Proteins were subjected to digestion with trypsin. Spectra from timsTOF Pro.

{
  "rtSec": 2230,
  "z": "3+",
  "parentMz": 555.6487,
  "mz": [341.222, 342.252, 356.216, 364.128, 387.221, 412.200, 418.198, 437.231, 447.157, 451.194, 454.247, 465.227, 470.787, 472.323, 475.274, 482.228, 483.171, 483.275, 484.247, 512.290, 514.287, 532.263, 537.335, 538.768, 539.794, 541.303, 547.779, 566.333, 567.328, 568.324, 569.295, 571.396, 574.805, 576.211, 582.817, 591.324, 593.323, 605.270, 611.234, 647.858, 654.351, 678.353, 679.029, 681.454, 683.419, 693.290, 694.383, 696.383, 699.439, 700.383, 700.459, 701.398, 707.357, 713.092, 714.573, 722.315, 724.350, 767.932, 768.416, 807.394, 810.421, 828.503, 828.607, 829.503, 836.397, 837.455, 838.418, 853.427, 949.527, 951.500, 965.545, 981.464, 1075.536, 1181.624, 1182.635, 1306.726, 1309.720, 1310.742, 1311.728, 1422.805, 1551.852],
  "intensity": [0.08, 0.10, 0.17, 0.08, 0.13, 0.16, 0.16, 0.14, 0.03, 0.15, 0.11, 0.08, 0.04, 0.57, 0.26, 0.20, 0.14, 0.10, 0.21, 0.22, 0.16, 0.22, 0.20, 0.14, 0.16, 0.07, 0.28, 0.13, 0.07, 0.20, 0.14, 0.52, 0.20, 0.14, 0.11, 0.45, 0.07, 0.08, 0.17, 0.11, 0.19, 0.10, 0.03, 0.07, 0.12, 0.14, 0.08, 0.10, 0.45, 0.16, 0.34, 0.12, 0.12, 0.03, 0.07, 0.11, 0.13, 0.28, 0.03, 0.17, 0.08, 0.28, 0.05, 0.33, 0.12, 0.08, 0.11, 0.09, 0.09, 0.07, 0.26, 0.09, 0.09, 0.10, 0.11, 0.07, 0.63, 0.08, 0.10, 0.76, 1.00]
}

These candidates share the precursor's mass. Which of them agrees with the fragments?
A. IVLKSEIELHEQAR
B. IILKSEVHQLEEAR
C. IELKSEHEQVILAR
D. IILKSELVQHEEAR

Answer: C
For the b and y ions, the match counts are 1 for A, 1 for B, 15 for C and 1 for D.

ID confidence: firm, 99%
Fragment assignments:
m/z 1551.85: y13
m/z 1422.81: y12
m/z 1309.72: y11
m/z 472.32: y4
m/z 571.40: y5
m/z 591.32: y10^2+
m/z 699.44: y6
m/z 547.78: b9^2+
m/z 828.50: y7
m/z 965.55: y8
m/z 356.22: b3
m/z 700.38: b6
m/z 538.77: b9-H2O^2+
m/z 701.40: b12-H2O^2+
m/z 1182.64: y10 isotope
m/z 1181.62: y10
m/z 483.28: y8^2+
m/z 837.46: b7